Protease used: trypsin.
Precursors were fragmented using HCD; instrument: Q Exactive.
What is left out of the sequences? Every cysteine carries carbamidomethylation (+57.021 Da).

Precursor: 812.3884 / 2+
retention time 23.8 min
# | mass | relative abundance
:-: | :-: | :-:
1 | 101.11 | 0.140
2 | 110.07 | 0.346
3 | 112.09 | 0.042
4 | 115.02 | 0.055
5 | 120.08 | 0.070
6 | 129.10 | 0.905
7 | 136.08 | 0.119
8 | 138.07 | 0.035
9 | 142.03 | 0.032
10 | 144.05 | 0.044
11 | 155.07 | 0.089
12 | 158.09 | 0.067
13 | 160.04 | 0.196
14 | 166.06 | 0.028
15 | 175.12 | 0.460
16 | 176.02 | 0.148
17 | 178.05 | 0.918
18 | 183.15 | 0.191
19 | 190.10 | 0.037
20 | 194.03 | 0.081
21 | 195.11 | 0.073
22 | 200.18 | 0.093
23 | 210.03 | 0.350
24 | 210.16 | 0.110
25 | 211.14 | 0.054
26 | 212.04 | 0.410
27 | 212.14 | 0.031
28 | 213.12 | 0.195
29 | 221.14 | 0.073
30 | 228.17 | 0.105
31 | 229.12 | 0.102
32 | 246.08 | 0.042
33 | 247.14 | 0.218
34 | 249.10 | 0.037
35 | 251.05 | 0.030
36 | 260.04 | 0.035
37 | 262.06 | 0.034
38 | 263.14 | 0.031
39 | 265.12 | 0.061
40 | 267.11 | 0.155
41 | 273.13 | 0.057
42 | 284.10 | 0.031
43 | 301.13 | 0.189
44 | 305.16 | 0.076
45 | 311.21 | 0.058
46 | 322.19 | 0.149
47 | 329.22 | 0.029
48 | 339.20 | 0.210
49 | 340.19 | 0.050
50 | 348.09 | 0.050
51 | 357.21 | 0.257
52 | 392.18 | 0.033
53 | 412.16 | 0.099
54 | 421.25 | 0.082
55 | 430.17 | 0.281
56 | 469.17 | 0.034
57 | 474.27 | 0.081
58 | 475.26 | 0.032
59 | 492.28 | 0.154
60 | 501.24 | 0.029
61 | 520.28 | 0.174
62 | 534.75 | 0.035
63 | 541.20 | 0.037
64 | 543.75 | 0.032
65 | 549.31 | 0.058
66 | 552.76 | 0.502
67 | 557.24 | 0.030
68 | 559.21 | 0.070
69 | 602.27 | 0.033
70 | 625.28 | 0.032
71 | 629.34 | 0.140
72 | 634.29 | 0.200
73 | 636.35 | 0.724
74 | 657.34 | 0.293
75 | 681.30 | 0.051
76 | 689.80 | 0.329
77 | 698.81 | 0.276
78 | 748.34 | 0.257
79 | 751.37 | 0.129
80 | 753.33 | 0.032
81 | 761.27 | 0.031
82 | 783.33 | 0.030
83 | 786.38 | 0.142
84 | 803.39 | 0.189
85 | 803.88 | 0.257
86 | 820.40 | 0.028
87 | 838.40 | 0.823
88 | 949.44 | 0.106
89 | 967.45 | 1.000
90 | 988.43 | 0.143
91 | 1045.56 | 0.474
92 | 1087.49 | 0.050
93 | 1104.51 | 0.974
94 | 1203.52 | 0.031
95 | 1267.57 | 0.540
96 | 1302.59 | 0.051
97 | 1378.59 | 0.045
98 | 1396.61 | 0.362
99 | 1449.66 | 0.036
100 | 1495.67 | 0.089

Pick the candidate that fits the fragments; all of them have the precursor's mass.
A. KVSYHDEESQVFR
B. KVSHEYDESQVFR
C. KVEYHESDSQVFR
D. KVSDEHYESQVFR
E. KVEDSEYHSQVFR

It is C, KVEYHESDSQVFR.

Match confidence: 0.99
Peak identities:
- 175.12: y1
- 322.19: y2
- 421.25: y3
- 549.31: y4
- 636.35: y5
- 751.37: y6
- 838.40: y7
- 967.45: y8
- 1104.51: y9
- 552.76: y9^2+
- 1267.57: y10
- 634.29: y10^2+
- 1396.61: y11
- 698.81: y11^2+
- 1495.67: y12
- 748.34: y12^2+
- 228.17: b2
- 357.21: b3
- 520.28: b4
- 657.34: b5
- 786.38: b6
- 988.43: b8
- 1203.52: b10
- 602.27: b10^2+
- 1302.59: b11
- 1449.66: b12
- 158.09: y1-17
- 305.16: y2-17
- 820.40: y7-18
- 949.44: y8-18
- 543.75: y9-18^2+
- 625.28: y10-18^2+
- 1378.59: y11-18
- 689.80: y11-18^2+
- 210.16: b2-18
- 211.14: b2-17
- 339.20: b3-18
- 340.19: b3-17
- 101.11: a1
- 200.18: a2
- 329.22: a3
- 492.28: a4
- 629.34: a5
- 803.39: p-18^2+
- 803.88: p-17^2+
- 229.12: int. VE
- 247.14: int. VF
- 249.10: int. HE-18
- 267.11: int. HE
- 273.13: int. YH-28
- 301.13: int. YH
- 392.18: int. VEY
- 412.16: int. EYH-18
- 430.17: int. EYH
- 469.17: int. HESD
- 559.21: int. EYHE
- 110.07: Imm-H
- 112.09: Imm-R-17
- 120.08: Imm-F
- 136.08: Imm-Y